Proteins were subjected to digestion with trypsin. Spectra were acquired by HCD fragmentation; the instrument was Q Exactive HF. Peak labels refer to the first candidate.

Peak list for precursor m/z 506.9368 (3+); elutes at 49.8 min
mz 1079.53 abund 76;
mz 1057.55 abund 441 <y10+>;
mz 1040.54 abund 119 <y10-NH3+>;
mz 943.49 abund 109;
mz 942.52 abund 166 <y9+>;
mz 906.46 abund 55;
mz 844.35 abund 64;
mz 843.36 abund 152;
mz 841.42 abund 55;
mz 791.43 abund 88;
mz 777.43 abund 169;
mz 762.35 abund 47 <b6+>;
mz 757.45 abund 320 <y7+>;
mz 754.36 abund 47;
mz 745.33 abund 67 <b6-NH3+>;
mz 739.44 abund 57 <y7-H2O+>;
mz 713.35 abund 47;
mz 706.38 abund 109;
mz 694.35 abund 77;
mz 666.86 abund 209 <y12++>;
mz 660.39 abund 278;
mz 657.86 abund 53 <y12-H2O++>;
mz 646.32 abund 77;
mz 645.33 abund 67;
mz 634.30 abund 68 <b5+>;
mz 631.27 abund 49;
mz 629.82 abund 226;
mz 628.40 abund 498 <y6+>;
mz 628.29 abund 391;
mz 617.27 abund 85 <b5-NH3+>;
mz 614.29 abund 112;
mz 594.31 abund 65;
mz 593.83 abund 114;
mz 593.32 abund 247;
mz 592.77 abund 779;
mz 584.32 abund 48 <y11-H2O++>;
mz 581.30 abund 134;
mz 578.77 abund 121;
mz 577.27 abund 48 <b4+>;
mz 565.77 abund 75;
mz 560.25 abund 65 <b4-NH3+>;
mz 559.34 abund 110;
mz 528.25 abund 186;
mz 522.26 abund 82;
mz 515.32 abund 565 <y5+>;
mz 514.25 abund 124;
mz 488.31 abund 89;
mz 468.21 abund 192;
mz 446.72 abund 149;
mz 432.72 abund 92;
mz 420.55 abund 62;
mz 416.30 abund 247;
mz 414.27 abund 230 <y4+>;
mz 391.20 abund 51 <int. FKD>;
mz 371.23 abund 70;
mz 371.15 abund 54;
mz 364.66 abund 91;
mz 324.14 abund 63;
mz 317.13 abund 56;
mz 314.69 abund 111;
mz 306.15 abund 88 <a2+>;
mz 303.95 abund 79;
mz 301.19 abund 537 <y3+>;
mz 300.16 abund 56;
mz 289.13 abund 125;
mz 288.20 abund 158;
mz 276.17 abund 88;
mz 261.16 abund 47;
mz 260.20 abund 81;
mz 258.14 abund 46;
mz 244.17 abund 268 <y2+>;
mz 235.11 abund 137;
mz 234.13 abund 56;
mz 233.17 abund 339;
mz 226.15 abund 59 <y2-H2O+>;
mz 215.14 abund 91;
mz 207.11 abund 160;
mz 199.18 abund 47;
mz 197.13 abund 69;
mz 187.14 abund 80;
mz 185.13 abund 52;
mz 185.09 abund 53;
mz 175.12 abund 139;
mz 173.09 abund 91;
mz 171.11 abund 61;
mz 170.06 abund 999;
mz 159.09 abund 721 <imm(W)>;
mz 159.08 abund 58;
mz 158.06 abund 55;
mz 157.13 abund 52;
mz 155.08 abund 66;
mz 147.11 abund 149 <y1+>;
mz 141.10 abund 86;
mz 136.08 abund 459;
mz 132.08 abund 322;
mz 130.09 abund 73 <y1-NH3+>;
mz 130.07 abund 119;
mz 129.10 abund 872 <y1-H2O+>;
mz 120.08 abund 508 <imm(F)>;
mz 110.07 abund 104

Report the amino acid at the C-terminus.
The residue is lysine (K).

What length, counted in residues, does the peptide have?
13 residues in total.

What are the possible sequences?
1. WFKDGQELTLGPK, 99%